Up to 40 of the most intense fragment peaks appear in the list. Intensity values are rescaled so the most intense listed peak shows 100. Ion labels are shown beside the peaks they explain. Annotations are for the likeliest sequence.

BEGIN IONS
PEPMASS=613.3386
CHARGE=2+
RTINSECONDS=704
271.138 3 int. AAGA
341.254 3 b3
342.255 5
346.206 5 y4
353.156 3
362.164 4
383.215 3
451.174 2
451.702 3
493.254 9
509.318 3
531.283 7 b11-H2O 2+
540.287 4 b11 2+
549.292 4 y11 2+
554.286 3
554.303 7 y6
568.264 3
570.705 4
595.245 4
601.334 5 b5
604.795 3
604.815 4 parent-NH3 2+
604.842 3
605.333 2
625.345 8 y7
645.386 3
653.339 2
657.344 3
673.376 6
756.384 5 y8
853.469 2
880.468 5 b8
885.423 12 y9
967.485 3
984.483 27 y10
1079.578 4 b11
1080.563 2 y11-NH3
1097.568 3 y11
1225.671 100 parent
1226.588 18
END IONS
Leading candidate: KIVEMAHAAGAK (prob. 0.99)
PTMs: none | Chemical formula: C53H92N16O15S | Calculated mass: 1224.6649 Da | Precursor error: -1.8 ppm

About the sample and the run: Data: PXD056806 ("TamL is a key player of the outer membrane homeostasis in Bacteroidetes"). The sample was obtained from Flavobacterium johnsoniae. Sample conditions: medium: CYE medium. Proteins were digested with trypsin. MS used: timsTOF Pro.